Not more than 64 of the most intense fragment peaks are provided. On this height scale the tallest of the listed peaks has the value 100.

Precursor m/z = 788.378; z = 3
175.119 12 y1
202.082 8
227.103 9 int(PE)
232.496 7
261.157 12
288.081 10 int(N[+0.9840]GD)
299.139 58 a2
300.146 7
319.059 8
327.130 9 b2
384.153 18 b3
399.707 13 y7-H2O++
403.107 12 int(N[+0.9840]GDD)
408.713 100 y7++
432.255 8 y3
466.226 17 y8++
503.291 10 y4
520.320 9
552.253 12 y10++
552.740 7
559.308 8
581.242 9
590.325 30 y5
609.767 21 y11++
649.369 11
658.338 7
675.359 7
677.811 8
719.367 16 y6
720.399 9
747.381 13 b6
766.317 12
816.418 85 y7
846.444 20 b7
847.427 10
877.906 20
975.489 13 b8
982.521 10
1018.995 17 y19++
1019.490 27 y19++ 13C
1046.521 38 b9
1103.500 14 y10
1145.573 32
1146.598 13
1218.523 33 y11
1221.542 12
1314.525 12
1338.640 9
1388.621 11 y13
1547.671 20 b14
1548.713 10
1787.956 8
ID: YYGLLHVEAVN[+0.9840]GDDPESAKER
How sure: 99%
PTMs: deamidation on N11; Calculated monoisotopic mass: 2362.1077 Da; Explained intensity: 71%; Bonds covered: 15 of 20; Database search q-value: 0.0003; Species: Bacillus atrophaeus; Precursor neutral mass: 2362.112 Da; Stretches of unproven order: L4-H6, G12-D13, K19-E20

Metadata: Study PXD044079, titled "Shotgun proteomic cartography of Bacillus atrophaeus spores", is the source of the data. Sample source (organism): Bacillus atrophaeus ATCC 9372. Sample details: strain: ATCC 9372; material: spores; extract: SDS-PAGE single band, trypsin digest. For digestion, trypsin was used. The spectra were recorded on Q Exactive HF.